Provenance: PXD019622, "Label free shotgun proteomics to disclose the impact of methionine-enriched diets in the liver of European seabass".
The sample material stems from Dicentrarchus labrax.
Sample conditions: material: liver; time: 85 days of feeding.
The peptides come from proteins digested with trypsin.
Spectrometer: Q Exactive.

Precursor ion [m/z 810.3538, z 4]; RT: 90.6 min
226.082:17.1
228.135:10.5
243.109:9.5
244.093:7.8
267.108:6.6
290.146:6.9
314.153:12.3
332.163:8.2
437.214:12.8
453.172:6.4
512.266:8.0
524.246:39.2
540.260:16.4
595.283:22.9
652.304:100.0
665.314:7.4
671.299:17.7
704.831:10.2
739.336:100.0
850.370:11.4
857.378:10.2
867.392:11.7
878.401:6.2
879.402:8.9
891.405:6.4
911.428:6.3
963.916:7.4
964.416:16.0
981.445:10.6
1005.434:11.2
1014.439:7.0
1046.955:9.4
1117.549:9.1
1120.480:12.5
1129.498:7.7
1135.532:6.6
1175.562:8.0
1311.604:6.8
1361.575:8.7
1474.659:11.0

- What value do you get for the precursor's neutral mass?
  3237.386 Da, which is the difference m/z − 1.00728 multiplied by 4.

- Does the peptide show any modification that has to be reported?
  No, none to report.

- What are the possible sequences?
  MTVAHMWFDNQIHEADTTENQSGASFDR [0.99]

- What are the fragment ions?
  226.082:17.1 internal EN-H2O
228.135:10.5 ?
243.109:9.5 internal NQ
244.093:7.8 internal EN
267.108:6.6 internal HE
290.146:6.9 y2
314.153:12.3 b3-H2O
332.163:8.2 b3
437.214:12.8 y3
453.172:6.4 internal HEAD
512.266:8.0 a5
524.246:39.2 y4
540.260:16.4 b5
595.283:22.9 y5
652.304:100.0 y6
665.314:7.4 ?
671.299:17.7 b6
704.831:10.2 ?
739.336:100.0 y7
850.370:11.4 y8-NH3
857.378:10.2 b7
867.392:11.7 y8
878.401:6.2 ?
879.402:8.9 ?
891.405:6.4 ?
911.428:6.3 ?
963.916:7.4 b16²⁺
964.416:16.0 y9-NH3
981.445:10.6 y9
1005.434:11.2 b17-H2O²⁺
1014.439:7.0 b17²⁺
1046.955:9.4 ?
1117.549:9.1 ?
1120.480:12.5 b19-H2O²⁺
1129.498:7.7 ?
1135.532:6.6 ?
1175.562:8.0 ?
1311.604:6.8 ?
1361.575:8.7 b11
1474.659:11.0 b12

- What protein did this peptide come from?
  Sodium/potassium-transporting ATPase subunit alpha (A0A0H4U807), residues 388 to 415.

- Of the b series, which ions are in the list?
  b3, b5, b6, b7, b11, b12, b16 and b17.

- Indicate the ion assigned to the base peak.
  At m/z 652.304 the ion is y6, which denotes the last 6 residues (GASFDR), charge 1+.